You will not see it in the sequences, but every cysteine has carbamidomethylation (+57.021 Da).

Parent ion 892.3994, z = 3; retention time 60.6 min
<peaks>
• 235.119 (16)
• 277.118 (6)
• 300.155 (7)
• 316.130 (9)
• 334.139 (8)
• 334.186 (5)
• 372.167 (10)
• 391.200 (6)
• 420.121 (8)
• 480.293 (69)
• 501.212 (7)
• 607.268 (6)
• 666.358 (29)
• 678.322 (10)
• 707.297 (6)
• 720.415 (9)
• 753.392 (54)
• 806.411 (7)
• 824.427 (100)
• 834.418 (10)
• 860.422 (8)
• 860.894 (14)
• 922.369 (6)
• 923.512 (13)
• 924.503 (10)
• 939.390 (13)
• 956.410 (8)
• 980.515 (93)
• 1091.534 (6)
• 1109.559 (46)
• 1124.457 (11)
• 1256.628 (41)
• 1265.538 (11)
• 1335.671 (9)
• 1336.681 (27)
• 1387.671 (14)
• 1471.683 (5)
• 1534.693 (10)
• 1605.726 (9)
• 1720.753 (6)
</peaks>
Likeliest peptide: GQWENNNLNAM[Oxidation]MFEGVASGEPHVK
Confidence: probable
Next best: none found
Chemical formula: C114H171N33O38S2 | Cleavages seen: 12 of 23 | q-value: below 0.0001 | Neutral mass: 2674.176 Da
Annotation:
- y4, 480.293
- y6, 666.358
- y7, 753.392
- y8, 824.427
- y10, 980.515
- y11, 1109.559
- y12, 1256.628
- y13, 1387.671
- y14, 1534.693
- y15, 1605.726
- b3, 372.167
- b4, 501.212
- y8-H2O, 806.411
- b8-NH3, 939.390
- int(PH), 235.119
- int(FE), 277.118
- int(WE), 316.130
- int(FEG), 334.139
- int(PHV), 334.186

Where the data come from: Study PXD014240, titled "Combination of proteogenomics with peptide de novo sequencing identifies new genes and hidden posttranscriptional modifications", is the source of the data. The analysed material came from Sordaria macrospora. Recorded for this sample: strain: R19027 (wild type); genotype: wild type; genome: PRJNA391581; material: mycelium; time: 7 days; medium: BMM liquid medium; method: trypsin digestion, pH 8. Cleavage enzyme: trypsin.